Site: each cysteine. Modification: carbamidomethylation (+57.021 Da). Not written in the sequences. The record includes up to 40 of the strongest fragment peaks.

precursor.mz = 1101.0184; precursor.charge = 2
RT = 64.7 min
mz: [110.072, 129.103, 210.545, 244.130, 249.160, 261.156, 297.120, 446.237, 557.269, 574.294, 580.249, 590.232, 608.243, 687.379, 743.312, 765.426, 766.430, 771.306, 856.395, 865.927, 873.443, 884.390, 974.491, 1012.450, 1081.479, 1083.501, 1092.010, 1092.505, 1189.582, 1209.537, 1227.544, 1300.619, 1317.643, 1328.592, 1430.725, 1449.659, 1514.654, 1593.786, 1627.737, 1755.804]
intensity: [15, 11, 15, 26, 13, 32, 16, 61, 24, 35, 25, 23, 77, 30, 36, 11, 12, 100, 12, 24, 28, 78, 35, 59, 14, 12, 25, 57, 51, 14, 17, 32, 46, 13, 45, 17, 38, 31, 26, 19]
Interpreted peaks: 261.156 = y2 +NK, 446.237 = y4 +GQ, 574.294 = y5 +Q, 687.379 = y6 +I, 873.443 = y8 +GE, 974.491 = y9 +T, 1189.582 = y11 +SQ, 1317.643 = y12 +Q, 1430.725 = y13 +I, 1593.786 = y14 +Y, 865.927 = y15^2+ +H, 297.120 = b3 +(-17.03)-QGQ, 608.243 = b6 +SSH, 771.306 = b7 +Y, 884.390 = b8 +I, 1012.450 = b9 +Q, 1227.544 = b11 +SQ, 1328.592 = b12 +T, 1514.654 = b14 +GE, 1627.737 = b15 +I, 1755.804 = b16 +Q, 129.103 = y1-18, 244.130 = y2-17, 557.269 = y5-17, 1300.619 = y12-17, 590.232 = b6-18, 1081.479 = b10-18, 1209.537 = b11-18, 580.249 = a6, 743.312 = a7, 856.395 = a8, 1092.010 = prec-18^2+, 1092.505 = prec-17^2+, 110.072 = immonium H
Call: (-17.03)-QGQSSHYIQSQTGEIQGQNK
Match confidence: 99%
Formula: C91H141N29O35
Matched intensity: 94%
Bond coverage: 12 of 19
From protein: Repetin (RPTN, Q6XPR3)
Location: 577-596
Observed mass: 2200.022 Da
Order not fixed by the main ion series: Q1-Q3, S10-Q11, G13-E14, G17-Q18, N19-K20

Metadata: This sample is of Homo sapiens origin. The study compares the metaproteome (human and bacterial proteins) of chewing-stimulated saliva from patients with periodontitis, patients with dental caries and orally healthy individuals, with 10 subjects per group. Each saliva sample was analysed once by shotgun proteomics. Recorded for this sample: material: stimulated saliva; extract: LysC and trypsin digest; method: nano-LC C18 reversed phase, Q Exactive HF, top12 DDA HCD. The protease here was trypsin. For these spectra the fragmentation method was HCD.